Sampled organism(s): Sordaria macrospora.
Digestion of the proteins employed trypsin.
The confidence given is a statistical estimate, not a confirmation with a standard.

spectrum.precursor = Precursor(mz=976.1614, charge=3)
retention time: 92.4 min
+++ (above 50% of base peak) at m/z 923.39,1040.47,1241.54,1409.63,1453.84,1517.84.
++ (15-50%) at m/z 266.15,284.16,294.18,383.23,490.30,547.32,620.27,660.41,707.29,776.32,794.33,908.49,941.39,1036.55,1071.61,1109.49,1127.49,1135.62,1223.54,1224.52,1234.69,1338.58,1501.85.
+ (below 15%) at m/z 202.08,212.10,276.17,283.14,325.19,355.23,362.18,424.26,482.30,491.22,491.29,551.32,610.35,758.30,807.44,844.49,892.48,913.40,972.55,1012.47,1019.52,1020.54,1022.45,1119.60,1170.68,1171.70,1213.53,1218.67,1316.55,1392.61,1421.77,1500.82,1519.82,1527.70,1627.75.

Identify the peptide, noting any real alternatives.
[Gln->pyro-Glu]-QLHEESSFVSNPAPSVVVQTM[Oxidation]LGPVFK (prob. 0.99)

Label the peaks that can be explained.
[(294.18, "y2+"), (490.30, "y4+"), (547.32, "y5+"), (660.41, "y6+"), (807.44, "y7+"), (908.49, "y8+"), (1036.55, "y9+"), (1135.62, "y10+"), (1234.69, "y11+"), (1517.84, "y14+"), (362.18, "b3+"), (491.22, "b4+"), (620.27, "b5+"), (707.29, "b6+"), (794.33, "b7+"), (941.39, "b8+"), (1040.47, "b9+"), (1127.49, "b10+"), (1241.54, "b11+"), (1409.63, "b13+"), (276.17, "y2-H2O+"), (844.49, "y8-CH4SO+"), (972.55, "y9-CH4SO+"), (1019.52, "y9-NH3+"), (1071.61, "y10-CH4SO+"), (1170.68, "y11-CH4SO+"), (1453.84, "y14-CH4SO+"), (1500.82, "y14-NH3+"), (776.32, "b7-H2O+"), (923.39, "b8-H2O+"), (1022.45, "b9-H2O+"), (1109.49, "b10-H2O+"), (1223.54, "b11-H2O+"), (1224.52, "b11-NH3+"), (1392.61, "b13-NH3+"), (913.40, "a8+"), (1012.47, "a9+"), (212.10, "internal NP"), (266.15, "internal PAP"), (283.14, "internal NPA"), (284.16, "internal PSV"), (383.23, "internal PSVV"), (482.30, "internal PSVVV"), (551.32, "internal PAPSVV"), (610.35, "internal PSVVVQ")]

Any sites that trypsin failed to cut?
No site was missed.